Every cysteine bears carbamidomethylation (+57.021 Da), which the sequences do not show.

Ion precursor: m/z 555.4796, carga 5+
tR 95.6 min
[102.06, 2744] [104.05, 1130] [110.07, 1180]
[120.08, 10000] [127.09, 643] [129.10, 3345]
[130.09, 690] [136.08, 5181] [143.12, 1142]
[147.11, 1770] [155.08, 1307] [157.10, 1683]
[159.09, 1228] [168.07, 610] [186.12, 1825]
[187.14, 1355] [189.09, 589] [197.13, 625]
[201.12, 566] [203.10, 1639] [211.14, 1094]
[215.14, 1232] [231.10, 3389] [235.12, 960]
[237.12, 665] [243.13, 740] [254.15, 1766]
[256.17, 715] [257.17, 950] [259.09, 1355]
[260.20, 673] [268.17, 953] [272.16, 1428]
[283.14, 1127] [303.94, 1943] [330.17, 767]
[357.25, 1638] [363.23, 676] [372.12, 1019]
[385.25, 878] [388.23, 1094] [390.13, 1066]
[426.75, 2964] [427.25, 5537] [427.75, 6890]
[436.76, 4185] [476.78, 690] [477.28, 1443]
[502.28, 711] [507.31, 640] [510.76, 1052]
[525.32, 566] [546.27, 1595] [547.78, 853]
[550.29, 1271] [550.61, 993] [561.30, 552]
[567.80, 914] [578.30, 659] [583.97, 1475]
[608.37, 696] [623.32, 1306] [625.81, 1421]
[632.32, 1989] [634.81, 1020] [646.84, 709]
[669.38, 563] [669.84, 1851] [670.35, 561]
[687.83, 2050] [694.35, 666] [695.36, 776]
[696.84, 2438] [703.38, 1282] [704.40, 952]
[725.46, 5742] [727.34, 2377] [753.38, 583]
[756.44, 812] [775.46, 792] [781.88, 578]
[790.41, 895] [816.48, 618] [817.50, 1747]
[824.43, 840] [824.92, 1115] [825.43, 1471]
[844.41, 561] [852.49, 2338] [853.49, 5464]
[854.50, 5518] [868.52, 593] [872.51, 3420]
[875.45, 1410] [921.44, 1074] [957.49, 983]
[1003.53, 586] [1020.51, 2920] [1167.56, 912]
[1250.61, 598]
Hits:
1) TEVVEHPEVFTIEEMMPHIQHLK - near certain
PTMs: none | Precursor mass error: +0.0 ppm | Intensity explained: 37% | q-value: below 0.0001 | Protein's organism: Mus musculus
Ions assigned: immonium F = 120.08, y7++ = 436.76, y7 = 872.51, b2 = 231.10, y1-H2O = 129.10, b9 = 1020.51, immonium E = 102.06, y11++ = 696.84, y11-H2O++ = 687.83, y10++ = 632.32, y1 = 147.11, a2 = 203.10, b11-H2O++ = 625.81, y10-H2O++ = 623.32, immonium H = 110.07, immonium M = 104.05, y6++ = 388.23, b8 = 921.44, int. EEM = 390.13, b9++ = 510.76, b11++ = 634.81, int. EEM-H2O = 372.12, y9++ = 567.80, b10 = 1167.56, y6 = 775.46, b3 = 330.17, y8++ = 502.28, y1-NH3 = 130.09, y2 = 260.20, y4-H2O = 507.31, b11-H2O = 1250.61, y12++ = 753.38, y4 = 525.32

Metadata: This sample is of Mus musculus origin. Experimental condition: genotype: wild type; health: healthy. Protease for the digest: trypsin. These are HCD spectra acquired on Q Exactive HF-X.